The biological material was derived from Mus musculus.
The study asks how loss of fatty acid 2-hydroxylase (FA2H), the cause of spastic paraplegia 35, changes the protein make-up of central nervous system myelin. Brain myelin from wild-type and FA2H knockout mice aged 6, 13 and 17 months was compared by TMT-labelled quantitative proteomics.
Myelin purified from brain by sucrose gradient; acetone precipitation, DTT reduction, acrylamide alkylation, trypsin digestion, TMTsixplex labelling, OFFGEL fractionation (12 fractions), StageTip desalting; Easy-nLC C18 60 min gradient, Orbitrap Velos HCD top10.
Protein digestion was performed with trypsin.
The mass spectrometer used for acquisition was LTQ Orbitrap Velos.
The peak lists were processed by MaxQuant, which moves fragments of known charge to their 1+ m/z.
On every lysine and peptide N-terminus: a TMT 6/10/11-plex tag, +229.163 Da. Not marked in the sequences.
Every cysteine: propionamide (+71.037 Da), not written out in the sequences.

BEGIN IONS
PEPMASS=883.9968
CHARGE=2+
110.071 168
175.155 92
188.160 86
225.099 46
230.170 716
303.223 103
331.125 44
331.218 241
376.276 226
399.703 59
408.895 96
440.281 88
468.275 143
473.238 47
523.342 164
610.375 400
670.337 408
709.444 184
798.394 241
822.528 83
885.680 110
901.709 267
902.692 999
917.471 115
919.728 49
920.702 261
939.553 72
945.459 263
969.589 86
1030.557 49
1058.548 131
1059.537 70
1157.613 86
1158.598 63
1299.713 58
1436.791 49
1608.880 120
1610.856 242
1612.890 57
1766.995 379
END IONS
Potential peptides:
* THSDQFLVSFK (prob. 0.99)
Chemical formula: C76[13C]8H129N17[15N]2O22 | Calculated monoisotopic mass: 1765.9769 Da | Matched intensity: 59% | Bond coverage: 9 of 10 | Protein's organism: Mus musculus | Residues whose order the peaks leave open: S3-D4
Labelled peaks: tag ion = 230.170, b4 = 670.337, y3 = 610.375, b6 = 945.459, b1 = 331.218, b5 = 798.394, y1 = 376.276, y4 = 709.444, immonium H = 110.071, y2 = 523.342, b2 = 468.275, b7 = 1058.548, a6 = 917.471, a1 = 303.223, a2 = 440.281, y6 = 969.589, b8 = 1157.613, y5 = 822.528, b5++ = 399.703, y9 = 1299.713, a7 = 1030.557, y10 = 1436.791, b6++ = 473.238, HS internal = 225.099, SDQ internal = 331.125